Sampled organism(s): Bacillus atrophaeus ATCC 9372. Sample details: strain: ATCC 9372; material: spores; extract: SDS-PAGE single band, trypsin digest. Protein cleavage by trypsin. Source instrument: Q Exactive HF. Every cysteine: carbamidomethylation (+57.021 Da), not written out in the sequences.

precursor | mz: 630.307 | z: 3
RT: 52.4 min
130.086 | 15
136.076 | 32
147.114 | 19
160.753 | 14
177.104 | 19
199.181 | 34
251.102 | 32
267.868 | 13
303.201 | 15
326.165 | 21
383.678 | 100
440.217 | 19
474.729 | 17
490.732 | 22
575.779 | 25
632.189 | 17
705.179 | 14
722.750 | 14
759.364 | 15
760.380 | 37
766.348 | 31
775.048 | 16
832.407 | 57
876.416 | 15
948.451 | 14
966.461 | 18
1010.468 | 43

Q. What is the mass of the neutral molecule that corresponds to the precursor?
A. With 1.00728 as the proton mass, (m/z − 1.00728) × 3 = 1887.899 Da.

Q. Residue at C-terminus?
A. That is lysine (K).

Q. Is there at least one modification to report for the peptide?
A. Modifications to report: none.

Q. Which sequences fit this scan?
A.
* HLREDDISYDDVQGVK (99%)

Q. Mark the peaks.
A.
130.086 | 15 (y1-NH3+)
136.076 | 32 (Imm-Y)
147.114 | 19 (y1+)
160.753 | 14 (?)
177.104 | 19 (?)
199.181 | 34 (?)
251.102 | 32 (int. SY)
267.868 | 13 (?)
303.201 | 15 (y3+)
326.165 | 21 (b5++)
383.678 | 100 (b6++)
440.217 | 19 (b7++)
474.729 | 17 (b8-H2O++)
490.732 | 22 (?)
575.779 | 25 (?)
632.189 | 17 (?)
705.179 | 14 (?)
722.750 | 14 (?)
759.364 | 15 (?)
760.380 | 37 (y7+)
766.348 | 31 (b6+)
775.048 | 16 (?)
832.407 | 57 (?)
876.416 | 15 (y15++)
948.451 | 14 (b8-H2O+)
966.461 | 18 (b8+)
1010.468 | 43 (y9+)

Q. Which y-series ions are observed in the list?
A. y1, y3, y7, y9 and y15.

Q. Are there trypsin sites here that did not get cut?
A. Yes, 1: after R3.